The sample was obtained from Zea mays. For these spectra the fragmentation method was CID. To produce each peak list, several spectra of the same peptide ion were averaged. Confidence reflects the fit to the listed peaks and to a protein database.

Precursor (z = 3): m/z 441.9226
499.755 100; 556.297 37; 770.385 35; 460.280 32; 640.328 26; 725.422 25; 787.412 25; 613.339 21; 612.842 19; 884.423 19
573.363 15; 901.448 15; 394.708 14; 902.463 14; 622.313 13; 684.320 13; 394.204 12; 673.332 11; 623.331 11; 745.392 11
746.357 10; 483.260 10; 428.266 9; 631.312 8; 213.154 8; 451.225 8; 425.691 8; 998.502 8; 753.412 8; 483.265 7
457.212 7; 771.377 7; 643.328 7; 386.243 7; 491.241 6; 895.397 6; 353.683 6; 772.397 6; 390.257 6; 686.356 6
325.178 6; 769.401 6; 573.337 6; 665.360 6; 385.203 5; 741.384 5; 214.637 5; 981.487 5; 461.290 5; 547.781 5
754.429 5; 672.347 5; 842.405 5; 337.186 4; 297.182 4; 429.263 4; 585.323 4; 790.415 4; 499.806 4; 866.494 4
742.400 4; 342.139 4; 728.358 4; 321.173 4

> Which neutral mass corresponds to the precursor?
First m/z − 1.00728, then × 3: 1322.746 Da.

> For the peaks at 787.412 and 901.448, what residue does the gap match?
The spacing comes out at 114.036. That corresponds to asparagine (N), residue mass 114.043.

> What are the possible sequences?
{"VLLPNPFDRPR": "99%"}

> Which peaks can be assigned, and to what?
{"213.154": "b2", "214.637": "y3++", "325.178": "int(LPN)", "385.203": "y6-H2O++", "394.204": "y6++", "428.266": "y3", "429.263": "y3 13C", "451.225": "y7++", "491.241": "y8-NH3++", "499.755": "y8++", "547.781": "y9-NH3++", "556.297": "y9++", "612.842": "y10++", "613.339": "y10++ 13C", "672.347": "y5-H2O", "673.332": "y5-NH3", "769.401": "y6-H2O", "770.385": "y6-NH3", "771.377": "y6-NH3 13C", "787.412": "y6", "884.423": "y7-NH3", "901.448": "y7", "902.463": "y7 13C", "981.487": "y8-NH3", "998.502": "y8"}

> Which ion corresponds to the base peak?
The peak at m/z 499.755 belongs to y8++, i.e. the last 8 residues (PNPFDRPR), charge 2+.